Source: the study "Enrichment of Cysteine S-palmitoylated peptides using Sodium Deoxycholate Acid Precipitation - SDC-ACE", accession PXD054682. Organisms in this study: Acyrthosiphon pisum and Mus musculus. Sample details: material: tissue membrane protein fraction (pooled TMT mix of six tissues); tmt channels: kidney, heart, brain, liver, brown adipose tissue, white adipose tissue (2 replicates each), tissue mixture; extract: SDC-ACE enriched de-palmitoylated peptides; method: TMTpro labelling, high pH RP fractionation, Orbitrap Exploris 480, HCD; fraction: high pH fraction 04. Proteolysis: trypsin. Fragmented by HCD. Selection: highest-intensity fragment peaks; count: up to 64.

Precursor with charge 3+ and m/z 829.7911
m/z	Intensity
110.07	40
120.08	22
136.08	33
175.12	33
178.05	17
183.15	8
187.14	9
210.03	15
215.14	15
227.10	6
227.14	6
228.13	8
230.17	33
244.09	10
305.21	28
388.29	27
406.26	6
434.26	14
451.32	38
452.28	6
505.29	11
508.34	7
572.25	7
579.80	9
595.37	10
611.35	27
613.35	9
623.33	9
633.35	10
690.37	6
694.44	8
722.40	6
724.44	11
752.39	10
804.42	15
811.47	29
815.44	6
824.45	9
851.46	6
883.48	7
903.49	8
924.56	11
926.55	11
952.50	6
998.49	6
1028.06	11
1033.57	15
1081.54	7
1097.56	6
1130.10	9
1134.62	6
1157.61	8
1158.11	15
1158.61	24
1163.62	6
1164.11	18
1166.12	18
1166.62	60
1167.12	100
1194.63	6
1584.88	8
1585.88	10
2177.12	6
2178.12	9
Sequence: (+304.21)-EAQGNVTEAEK(+304.21)VFMVAR
Assignment confidence: high
Formula: C96[13C]14H181N25[15N]4O33S; Share of listed intensity explained: 20%; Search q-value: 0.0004; Protein match: Mitochondrial potassium channel (Ccdc51, Q3URS9); Position in protein: 94-110; Order not shown by the fragments: T7-K11, F13-A16
Fragment matches:
* 120.08 = Imm-F
* 175.12 = y1
* 305.21 = cleaved tag
* 406.26 = a1
* 434.26 = b1
* 505.29 = b2
* 623.33 = y5
* 633.35 = b3
* 690.37 = b4
* 722.40 = y6
* 804.42 = b5
* 883.48 = b11²⁺
* 903.49 = b6
* 1584.88 = y11
* 1585.88 = y11 M+1